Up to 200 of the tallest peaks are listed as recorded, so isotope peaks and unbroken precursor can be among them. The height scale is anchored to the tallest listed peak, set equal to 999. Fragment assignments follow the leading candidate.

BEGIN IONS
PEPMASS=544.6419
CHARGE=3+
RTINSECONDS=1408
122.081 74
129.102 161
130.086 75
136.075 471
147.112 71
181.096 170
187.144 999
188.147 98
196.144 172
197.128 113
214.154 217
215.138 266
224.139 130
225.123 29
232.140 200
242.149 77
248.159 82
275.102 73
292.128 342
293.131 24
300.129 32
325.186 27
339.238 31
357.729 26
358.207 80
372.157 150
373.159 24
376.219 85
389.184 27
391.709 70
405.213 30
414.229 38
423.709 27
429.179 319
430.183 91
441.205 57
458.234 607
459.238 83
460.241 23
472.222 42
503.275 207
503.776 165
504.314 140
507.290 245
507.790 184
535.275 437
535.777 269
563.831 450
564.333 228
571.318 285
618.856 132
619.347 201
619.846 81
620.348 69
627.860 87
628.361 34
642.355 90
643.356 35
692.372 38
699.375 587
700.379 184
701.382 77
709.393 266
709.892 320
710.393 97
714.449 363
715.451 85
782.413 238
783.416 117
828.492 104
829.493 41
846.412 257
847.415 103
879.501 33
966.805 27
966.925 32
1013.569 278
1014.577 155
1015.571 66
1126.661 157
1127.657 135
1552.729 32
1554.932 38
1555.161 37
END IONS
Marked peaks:
| m/z | ion |
|---|---|
| 147.112 | y1 |
| 248.159 | y2 |
| 376.219 | y3 |
| 504.314 | y4 |
| 714.449 | y6 |
| 357.729 | y6++ |
| 828.492 | y7 |
| 1013.569 | y9 |
| 507.290 | y9++ |
| 1126.661 | y10 |
| 563.831 | y10++ |
| 627.860 | y11++ |
| 709.393 | y12++ |
| 215.138 | b2 |
| 619.347 | b5 |
| 129.102 | y1-H2O |
| 130.086 | y1-NH3 |
| 358.207 | y3-H2O |
| 618.856 | y11-H2O++ |
| 197.128 | b2-H2O |
| 187.144 | a2 |
| 214.154 | int(QI-CO) |
| 242.149 | int(QI) |
| 292.128 | int(YQ) |
| 300.129 | int(GQN) |
| 325.186 | int(NPI) |
| 339.238 | int(PIK) |
| 405.213 | int(LYQ) |
| 136.075 | imm(Y) |
| 188.147 | a2 M+1 |
| 293.131 | int(YQ) M+1 |
| 507.790 | y9++ M+1 |
| 564.333 | y10++ M+1 |
| 620.348 | b5 M+1 |
| 628.361 | y11++ M+1 |
| 709.892 | y12++ M+1 |
| 710.393 | y12++ M+2 |
| 715.451 | y6 M+1 |
| 829.493 | y7 M+1 |
| 1014.577 | y9 M+1 |
| 1127.657 | y10 M+1 |
Matches: {"TLYQIGQNPIKQTK": 0.99}
Molecular formula: C73H122N20O22
Error: -0.2 ppm
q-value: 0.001
Neutral mass: 1630.904 Da

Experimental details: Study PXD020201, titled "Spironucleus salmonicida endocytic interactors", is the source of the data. The sample is from Spironucleus salmonicida. Sample details: extract: native anti-HA co-immunoprecipitation eluate. Proteins were cut into peptides with trypsin. These spectra were measured on Orbitrap Fusion Lumos.